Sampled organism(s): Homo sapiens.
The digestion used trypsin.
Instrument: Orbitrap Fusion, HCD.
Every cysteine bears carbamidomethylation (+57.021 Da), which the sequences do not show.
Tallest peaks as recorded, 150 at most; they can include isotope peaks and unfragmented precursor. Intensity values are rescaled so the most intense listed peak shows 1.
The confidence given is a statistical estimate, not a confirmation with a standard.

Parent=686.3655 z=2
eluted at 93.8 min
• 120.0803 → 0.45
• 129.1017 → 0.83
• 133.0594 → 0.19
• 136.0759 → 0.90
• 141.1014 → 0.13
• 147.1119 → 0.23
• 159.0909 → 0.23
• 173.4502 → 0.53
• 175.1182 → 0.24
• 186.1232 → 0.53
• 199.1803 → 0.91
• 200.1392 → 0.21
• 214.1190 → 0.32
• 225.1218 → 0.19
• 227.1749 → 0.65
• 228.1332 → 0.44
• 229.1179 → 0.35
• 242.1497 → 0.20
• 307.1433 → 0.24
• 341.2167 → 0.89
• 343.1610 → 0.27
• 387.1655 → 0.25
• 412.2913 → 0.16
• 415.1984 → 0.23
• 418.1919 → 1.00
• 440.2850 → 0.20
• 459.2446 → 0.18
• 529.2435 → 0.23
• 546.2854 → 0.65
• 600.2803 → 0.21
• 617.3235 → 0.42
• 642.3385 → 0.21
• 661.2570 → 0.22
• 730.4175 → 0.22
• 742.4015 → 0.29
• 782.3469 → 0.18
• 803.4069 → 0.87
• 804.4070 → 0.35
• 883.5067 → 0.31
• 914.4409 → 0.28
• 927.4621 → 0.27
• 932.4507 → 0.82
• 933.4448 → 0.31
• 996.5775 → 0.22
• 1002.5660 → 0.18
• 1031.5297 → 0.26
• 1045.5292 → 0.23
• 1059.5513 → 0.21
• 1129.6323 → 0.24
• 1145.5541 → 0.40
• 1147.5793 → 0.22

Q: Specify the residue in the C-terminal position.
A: Residue: asparagine (N).

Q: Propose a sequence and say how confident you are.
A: ILNVEWAKPSTN (0.99)

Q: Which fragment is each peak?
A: 133.0594: y(1), 159.0909: immonium W, 186.1232: internal-NV-CO, 199.1803: a(2), 200.1392: internal-AK, 214.1190: internal-NV, 227.1749: b(2), 228.1332: internal-LN, 229.1179: internal-VE, 341.2167: b(3), 343.1610: internal-NVE, 387.1655: internal-EWA, 412.2913: a(4), 415.1984: internal-VEW, 418.1919: y(4), 440.2850: b(4), 546.2854: y(5), 617.3235: y(6), 803.4069: y(7), 804.4070: y(7) isotope, 914.4409: y(8)-H2O, 932.4507: y(8), 1145.5541: y(10)

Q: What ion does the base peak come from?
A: That's y(4) at m/z 418.1919, in other words the last 4 residues (PSTN), charge 1+.

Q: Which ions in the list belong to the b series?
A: b2, b3 and b4.

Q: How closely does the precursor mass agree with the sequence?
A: We calculate m/z 686.3670, so the error is -2.2 ppm.